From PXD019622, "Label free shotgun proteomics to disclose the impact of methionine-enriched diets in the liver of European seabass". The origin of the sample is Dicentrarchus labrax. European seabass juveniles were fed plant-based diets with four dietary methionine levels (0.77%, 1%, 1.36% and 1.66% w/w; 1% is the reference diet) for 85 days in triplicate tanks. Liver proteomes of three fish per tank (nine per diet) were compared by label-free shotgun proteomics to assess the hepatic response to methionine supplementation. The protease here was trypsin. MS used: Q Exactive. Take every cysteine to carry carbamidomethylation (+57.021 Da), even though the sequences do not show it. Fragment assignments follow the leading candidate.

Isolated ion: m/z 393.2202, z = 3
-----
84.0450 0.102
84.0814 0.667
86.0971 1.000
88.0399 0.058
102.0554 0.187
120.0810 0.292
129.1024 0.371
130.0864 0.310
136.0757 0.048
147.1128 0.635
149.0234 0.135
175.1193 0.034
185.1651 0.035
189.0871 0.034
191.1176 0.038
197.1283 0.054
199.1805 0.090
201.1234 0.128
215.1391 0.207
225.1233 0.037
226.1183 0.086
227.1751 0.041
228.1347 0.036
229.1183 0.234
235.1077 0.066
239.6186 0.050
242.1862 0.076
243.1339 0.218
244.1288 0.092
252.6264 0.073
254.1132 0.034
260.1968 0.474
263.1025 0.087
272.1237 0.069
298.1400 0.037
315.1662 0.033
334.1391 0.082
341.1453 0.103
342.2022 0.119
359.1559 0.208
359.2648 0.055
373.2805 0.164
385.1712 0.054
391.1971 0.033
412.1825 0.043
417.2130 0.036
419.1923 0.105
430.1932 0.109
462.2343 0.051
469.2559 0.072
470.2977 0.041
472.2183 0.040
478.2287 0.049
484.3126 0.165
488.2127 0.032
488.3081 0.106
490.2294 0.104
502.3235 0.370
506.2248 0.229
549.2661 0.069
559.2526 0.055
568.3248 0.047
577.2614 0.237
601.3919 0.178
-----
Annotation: 84.0450 (Imm-E-H2O); 84.0814 (Imm-K-NH3); 86.0971 (Imm-L/I); 88.0399 (a1); 102.0554 (Imm-E); 120.0810 (Imm-F); 129.1024 (y1-H2O); 130.0864 (y1-NH3); 147.1128 (y1); 199.1805 (int. II-CO); 201.1234 (int. VE-CO); 215.1391 (int. EI-CO); 225.1233 (int. EI-H2O); 226.1183 (b2-H2O); 227.1751 (int. II); 229.1183 (int. VE); 235.1077 (int. DF-CO); 242.1862 (y2-H2O); 243.1339 (int. EI); 244.1288 (b2); 260.1968 (y2); 263.1025 (int. DF); 334.1391 (int. DFA); 341.1453 (b3-H2O); 342.2022 (int. VEI); 359.1559 (b3); 373.2805 (y3); 391.1971 (int. KDF); 462.2343 (int. KDFA); 478.2287 (a4); 484.3126 (y4-H2O); 488.2127 (b4-H2O); 502.3235 (y4); 506.2248 (b4); 549.2661 (a5); 559.2526 (b5-H2O); 577.2614 (b5); 601.3919 (y5)
Possible sequences:
  DKDFAVEIIK	60%
  DKDFAIEVIK	40%
The evidence is split between these peptides.